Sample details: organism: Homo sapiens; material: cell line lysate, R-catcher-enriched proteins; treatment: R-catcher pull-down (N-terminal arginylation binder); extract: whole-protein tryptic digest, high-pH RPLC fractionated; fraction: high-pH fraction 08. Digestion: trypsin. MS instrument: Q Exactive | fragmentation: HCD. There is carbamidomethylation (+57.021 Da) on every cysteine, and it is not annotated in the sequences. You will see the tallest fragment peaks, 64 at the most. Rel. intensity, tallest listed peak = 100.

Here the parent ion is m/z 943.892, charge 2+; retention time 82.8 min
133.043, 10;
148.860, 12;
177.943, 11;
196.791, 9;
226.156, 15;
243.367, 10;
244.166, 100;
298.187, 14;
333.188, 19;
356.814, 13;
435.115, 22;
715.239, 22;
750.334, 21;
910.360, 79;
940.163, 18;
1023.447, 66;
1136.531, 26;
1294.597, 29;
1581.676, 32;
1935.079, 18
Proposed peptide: SAM[+15.9949]GDDGTILCCSCVPK
Match confidence: good, 90%
PTMs: oxidation on M3
Formula: C73H123N21O29S4
Calculated mass: 1885.7678 Da
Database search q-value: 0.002
Neutral mass: 1885.769 Da
Residues whose order the peaks leave open: S1-M3, G4-D6, G7-T8, C12-V15, P16-K17
Peak assignments: {"immonium C(cam)": 133.043, "y2-H2O": 226.156, "y2": 244.166, "y6": 750.334, "y7": 910.360, "y8": 1023.447, "y9": 1136.531, "y11": 1294.597, "y14": 1581.676}